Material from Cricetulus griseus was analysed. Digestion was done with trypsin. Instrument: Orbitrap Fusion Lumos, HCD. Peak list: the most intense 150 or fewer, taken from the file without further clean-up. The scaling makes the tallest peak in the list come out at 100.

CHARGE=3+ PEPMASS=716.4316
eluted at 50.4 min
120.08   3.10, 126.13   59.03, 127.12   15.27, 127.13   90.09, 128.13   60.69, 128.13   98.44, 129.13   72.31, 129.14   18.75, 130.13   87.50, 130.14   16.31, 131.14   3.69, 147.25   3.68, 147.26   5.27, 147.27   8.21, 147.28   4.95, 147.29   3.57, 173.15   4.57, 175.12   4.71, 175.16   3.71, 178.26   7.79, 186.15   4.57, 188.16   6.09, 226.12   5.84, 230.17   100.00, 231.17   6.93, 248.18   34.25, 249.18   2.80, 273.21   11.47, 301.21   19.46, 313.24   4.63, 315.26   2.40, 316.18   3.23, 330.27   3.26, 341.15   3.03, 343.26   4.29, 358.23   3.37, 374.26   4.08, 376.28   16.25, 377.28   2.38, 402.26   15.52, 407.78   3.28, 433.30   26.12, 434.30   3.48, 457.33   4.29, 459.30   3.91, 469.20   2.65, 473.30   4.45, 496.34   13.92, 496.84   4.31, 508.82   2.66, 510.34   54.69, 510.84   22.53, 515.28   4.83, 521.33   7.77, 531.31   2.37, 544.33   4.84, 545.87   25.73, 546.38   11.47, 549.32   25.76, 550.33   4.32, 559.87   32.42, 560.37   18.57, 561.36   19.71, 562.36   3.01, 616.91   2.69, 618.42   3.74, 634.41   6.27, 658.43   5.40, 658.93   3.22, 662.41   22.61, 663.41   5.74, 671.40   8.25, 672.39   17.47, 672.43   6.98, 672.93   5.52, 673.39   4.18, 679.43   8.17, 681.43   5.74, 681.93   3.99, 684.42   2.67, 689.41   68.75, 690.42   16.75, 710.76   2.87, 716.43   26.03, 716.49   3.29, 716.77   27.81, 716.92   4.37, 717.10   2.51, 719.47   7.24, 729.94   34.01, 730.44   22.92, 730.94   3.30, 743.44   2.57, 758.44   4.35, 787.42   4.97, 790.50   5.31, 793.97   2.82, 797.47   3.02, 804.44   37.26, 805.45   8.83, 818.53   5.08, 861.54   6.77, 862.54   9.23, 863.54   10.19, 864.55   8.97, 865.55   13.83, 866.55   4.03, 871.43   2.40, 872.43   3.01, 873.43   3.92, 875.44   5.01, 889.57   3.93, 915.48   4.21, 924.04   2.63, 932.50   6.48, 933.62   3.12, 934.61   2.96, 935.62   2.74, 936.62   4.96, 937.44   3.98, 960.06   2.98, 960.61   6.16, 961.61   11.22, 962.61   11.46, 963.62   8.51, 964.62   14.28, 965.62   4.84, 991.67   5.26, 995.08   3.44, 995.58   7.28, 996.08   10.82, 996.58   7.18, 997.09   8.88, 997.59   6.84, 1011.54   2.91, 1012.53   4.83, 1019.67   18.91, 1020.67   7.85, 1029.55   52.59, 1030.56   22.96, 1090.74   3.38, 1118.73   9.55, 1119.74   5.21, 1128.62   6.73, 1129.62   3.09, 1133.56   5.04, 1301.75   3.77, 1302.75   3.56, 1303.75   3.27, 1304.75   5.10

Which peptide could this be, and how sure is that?
  (tmt)-ATFIK(tmt)VPQN(deam)QQGK(tmt): confident

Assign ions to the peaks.
mz,ion
376.28,y1
433.30,y2
561.36,y3
689.41,y4
804.44,y5
932.50,y6
1029.55,y7
515.28,y7 2+
1128.62,y8
743.44,y9 2+
924.04,y12 2+
301.21,b1
402.26,b2
549.32,b3
662.41,b4
1019.67,b5
510.34,b5 2+
1118.73,b6
559.87,b6 2+
672.43,b8 2+
729.94,b9 2+
793.97,b10 2+
544.33,y3-NH3
671.40,y4-H2O
672.39,y4-NH3
787.42,y5-NH3
915.48,y6-NH3
1012.53,y7-NH3
531.31,b3-H2O
273.21,a1
374.26,a2
521.33,a3
634.41,a4
991.67,a5
1090.74,a6
710.76,p-NH3 3+
716.43,p 3+
226.12,internal-PQ
341.15,internal-PQN(deam)
457.33,internal-K(tmt)V
469.20,internal-PQN(deam)Q
618.42,internal-FIK(tmt)
719.47,internal-TFIK(tmt)
120.08,imm(F)
230.17,cleaved tag
126.13,reporter ion
127.12,reporter ion
127.13,reporter ion
128.13,reporter ion
128.13,reporter ion
129.13,reporter ion
129.14,reporter ion
130.13,reporter ion
130.14,reporter ion
131.14,reporter ion
231.17,cleaved tag iso1
377.28,y1 iso1
434.30,y2 iso1
510.84,b5 2+ iso1
550.33,b3 iso1
560.37,b6 2+ iso1
562.36,y3 iso1
663.41,b4 iso1
672.93,b8 2+ iso1
673.39,y4-NH3 iso1
690.42,y4 iso1
716.77,p 3+ iso1
717.10,p 3+ iso2
730.44,b9 2+ iso1
730.94,b9 2+ iso2
805.45,y5 iso1
1020.67,b5 iso1
1030.56,y7 iso1
1119.74,b6 iso1
1129.62,y8 iso1

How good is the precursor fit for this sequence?
The expected m/z is 716.4312, making the error +0.5 ppm.

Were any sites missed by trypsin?
1: after K5.

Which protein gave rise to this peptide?
Nucleolin (Ncl, A0A8C2QPD9), residues 510 to 522 (not unique: other genes encoding it, 3).